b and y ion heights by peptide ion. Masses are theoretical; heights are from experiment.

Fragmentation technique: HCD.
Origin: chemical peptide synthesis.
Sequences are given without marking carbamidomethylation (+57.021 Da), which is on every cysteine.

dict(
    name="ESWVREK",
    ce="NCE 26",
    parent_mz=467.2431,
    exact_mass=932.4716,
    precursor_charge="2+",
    peak_mz=np.array([147.11,217.08,359.21,402.72,403.16,432.26,531.32,658.33,717.40,787.37]),
    intensity=np.array([0.625,0.312,0.562,0.875,0.125,0.938,0.875,0.125,1.000,0.438]),
    assignment=["y1","b2","y5^2+","y6^2+","b3","y3","y4","b5","y5","b6"]
)

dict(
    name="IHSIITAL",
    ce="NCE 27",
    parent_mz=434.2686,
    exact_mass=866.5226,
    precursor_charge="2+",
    peak_mz=np.array([132.10,203.14,251.15,304.19,333.20,338.18,451.27,564.35,665.40,736.44]),
    intensity=np.array([1.000,0.460,0.250,0.050,0.050,0.250,0.310,0.210,0.160,0.130]),
    assignment=["y1","y2","b2","y3","b6^2+","b3","b4","b5","b6","b7"]
)

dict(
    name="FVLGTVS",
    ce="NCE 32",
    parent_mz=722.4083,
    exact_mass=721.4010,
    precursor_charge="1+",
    peak_mz=np.array([205.12,247.14,306.17,360.23,363.19,417.25,476.27,518.30,617.37]),
    intensity=np.array([0.150,1.000,0.010,0.130,0.040,0.080,0.110,0.130,0.020]),
    assignment=["y2","b2","y3","b3","y4","b4","y5","b5","b6"]
)

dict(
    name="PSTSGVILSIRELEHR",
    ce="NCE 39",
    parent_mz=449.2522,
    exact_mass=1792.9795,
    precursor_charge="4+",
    peak_mz=np.array([175.12,185.09,286.14,312.18,373.17,420.23,430.19,441.22,476.77,520.29,529.26,554.30,576.83,633.37,642.35,683.35,754.93,955.55]),
    intensity=np.array([0.760,0.100,0.090,0.720,0.040,0.050,0.200,0.060,0.090,0.820,0.340,0.120,1.000,0.340,0.090,0.140,0.040,0.020]),
    assignment=["y1","b2","b3","y2","b4","y6^2+","b5","y3","y7^2+","y8^2+","b6","y4","y9^2+","y10^2+","b7","y5","y13^2+","b10"]
)

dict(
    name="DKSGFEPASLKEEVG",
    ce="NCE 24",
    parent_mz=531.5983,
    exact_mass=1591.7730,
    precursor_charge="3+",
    peak_mz=np.array([175.11,244.13,331.16,332.65,337.69,381.18,388.18,416.70,460.21,465.25,535.25,561.29,645.32,664.29,674.37,709.84,759.38,761.40,919.42,929.49,1032.50]),
    intensity=np.array([0.100,0.070,0.010,0.140,0.010,0.240,0.020,0.090,0.040,0.790,0.160,0.130,0.040,0.640,0.100,1.000,0.170,0.360,0.030,0.100,0.030]),
    assignment=["y2","b2","b3","b6^2+","y6^2+","b7^2+","b4","b8^2+","b9^2+","y9^2+","b5","y5","b12^2+","b6","y6","b13^2+","b14^2+","y7","b9","y9","b10"]
)

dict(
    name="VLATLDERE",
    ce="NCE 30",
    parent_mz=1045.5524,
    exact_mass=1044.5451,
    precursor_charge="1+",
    peak_mz=np.array([213.16,284.20,304.16,385.24,433.20,548.23,613.36,661.32,762.36,898.50]),
    intensity=np.array([0.060,0.030,0.300,0.070,1.000,0.050,0.020,0.030,0.030,0.120]),
    assignment=["b2","b3","y2","b4","y3","y4","b6","y5","y6","b8"]
)

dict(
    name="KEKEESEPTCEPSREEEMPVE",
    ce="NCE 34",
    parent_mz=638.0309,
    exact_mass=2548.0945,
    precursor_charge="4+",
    peak_mz=np.array([148.06,247.13,258.14,344.18,386.24,430.70,475.22,479.23,515.28,529.75,609.77,644.33,649.29,674.29,692.30,731.36,735.98,844.38,860.40,908.90,909.88,973.43,1037.95,1058.50,1103.47,1105.48,1347.57]),
    intensity=np.array([1.000,0.110,0.020,0.310,0.020,0.040,0.020,0.060,0.020,0.090,0.080,0.040,0.130,0.160,0.350,0.030,0.020,0.020,0.260,0.010,0.030,0.090,0.820,0.020,0.260,0.010,0.020]),
    assignment=["y1","y2","b2","y3","b3","b7^2+","y4","b8^2+","b4","b9^2+","b10^2+","b5","b16^3+","b11^2+","b17^3+","b6","b18^3+","b14^2+","b7","b15^2+","y15^2+","b16^2+","b17^2+","b9","b18^2+","y9","b11"]
)

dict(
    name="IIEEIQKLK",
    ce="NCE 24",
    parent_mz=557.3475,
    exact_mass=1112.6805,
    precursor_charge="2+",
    peak_mz=np.array([147.11,227.18,260.20,356.22,388.29,444.26,485.26,500.81,516.35,598.34,629.43,758.48,854.50,887.52,967.58,1000.60]),
    intensity=np.array([0.080,0.370,0.040,0.060,0.040,0.230,0.070,0.270,0.080,0.030,0.100,0.150,0.030,1.000,0.090,0.080]),
    assignment=["y1","b2","y2","b3","y3","y7^2+","b4","y8^2+","y4","b5","y5","y6","b7","y7","b8","y8"]
)

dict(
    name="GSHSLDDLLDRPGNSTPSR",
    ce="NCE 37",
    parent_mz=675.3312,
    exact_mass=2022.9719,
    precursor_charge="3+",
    peak_mz=np.array([175.12,282.12,359.20,369.15,408.20,460.25,482.24,486.25,543.77,547.28,597.26,600.31,605.30,656.85,712.29,714.37,718.35,771.88,815.40,825.37,828.42,871.94,940.47]),
    intensity=np.array([0.270,0.240,0.060,0.150,0.030,0.030,0.020,0.610,0.060,0.060,0.020,0.050,0.020,0.560,0.020,0.480,0.060,0.340,0.360,0.030,0.470,1.000,0.040]),
    assignment=["y1","b3","y3","b4","y8^2+","y4","b5","y9^2+","y10^2+","y5","b6","y11^2+","b11^2+","y12^2+","b7","y13^2+","y7","y14^2+","y8","b8","y15^2+","y16^2+","y17^2+"]
)

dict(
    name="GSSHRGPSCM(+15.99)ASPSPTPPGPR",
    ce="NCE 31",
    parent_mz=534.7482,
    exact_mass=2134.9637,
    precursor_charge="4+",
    peak_mz=np.array([213.63,262.15,329.19,358.48,361.20,369.15,411.17,426.25,463.70,472.53,523.30,525.25,537.22,538.56,572.73,616.25,624.35,664.78,708.29,721.40,807.34,905.48,1231.49]),
    intensity=np.array([0.060,0.650,0.050,0.020,0.070,0.010,0.050,0.650,0.060,0.020,1.000,0.030,0.110,0.010,0.200,0.490,0.070,0.040,0.490,0.210,0.070,0.030,0.050]),
    assignment=["y4^2+","y5^2+","y3","b10^3+","y7^2+","b4","b12^3+","y4","b9^2+","b14^3+","y5","b5","b10^2+","b16^3+","b11^2+","b12^2+","y6","b13^2+","b14^2+","y7","b16^2+","y9","b12"]
)

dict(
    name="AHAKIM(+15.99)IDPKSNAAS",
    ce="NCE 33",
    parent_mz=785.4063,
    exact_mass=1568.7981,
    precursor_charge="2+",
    peak_mz=np.array([177.09,209.10,280.14,391.22,408.24,448.74,521.32,577.29,604.83,645.84,661.85,668.35,674.35,681.36,697.37,732.89,749.89,781.44,789.37,896.47,902.46,1049.49,1121.61,1162.58,1290.67,1361.71]),
    intensity=np.array([0.020,0.930,0.560,0.020,0.240,0.020,0.330,0.040,0.030,0.030,0.040,0.130,1.000,0.070,0.090,0.090,0.030,0.100,0.060,0.520,0.040,0.050,0.040,0.060,0.030,0.040]),
    assignment=["y2","b2","b3","b7^2+","b4","b8^2+","b5","y6","b11^2+","y12^2+","b12^2+","b6","y7","y13^2+","b13^2+","b14^2+","y14^2+","b7","y8","b8","y9","y10","b10","y11","y12","y13"]
)

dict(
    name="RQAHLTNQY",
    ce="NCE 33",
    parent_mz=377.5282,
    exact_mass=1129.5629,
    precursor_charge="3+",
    peak_mz=np.array([182.08,247.14,285.17,303.68,354.20,356.20,411.22,475.25,493.26,606.35,707.39,821.44]),
    intensity=np.array([0.260,0.610,0.070,0.220,0.280,0.340,0.240,0.020,1.000,0.090,0.020,0.030]),
    assignment=["y1","b4^2+","b2","b5^2+","b6^2+","b3","b7^2+","b8^2+","b4","b5","b6","b7"]
)

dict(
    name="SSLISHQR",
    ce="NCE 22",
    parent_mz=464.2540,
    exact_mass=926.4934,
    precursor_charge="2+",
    peak_mz=np.array([175.07,175.12,264.14,288.16,303.18,320.68,377.22,401.24,420.74,440.24,527.27,625.33,640.35,753.44]),
    intensity=np.array([0.110,0.100,0.030,0.420,0.170,0.270,0.660,0.100,0.230,0.220,1.000,0.030,0.600,0.160]),
    assignment=["b2","y1","y4^2+","b3","y2","y5^2+","y6^2+","b4","y7^2+","y3","y4","b6","y5","y6"]
)

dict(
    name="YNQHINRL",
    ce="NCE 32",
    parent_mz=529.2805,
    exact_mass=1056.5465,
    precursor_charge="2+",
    peak_mz=np.array([278.11,326.70,402.25,406.17,447.75,463.73,515.33,543.23,652.39,780.45,894.49]),
    intensity=np.array([0.210,0.230,0.380,0.100,0.280,0.080,0.580,0.150,1.000,0.410,0.100]),
    assignment=["b2","y5^2+","y3","b3","y7^2+","b7^2+","y4","b4","y5","y6","y7"]
)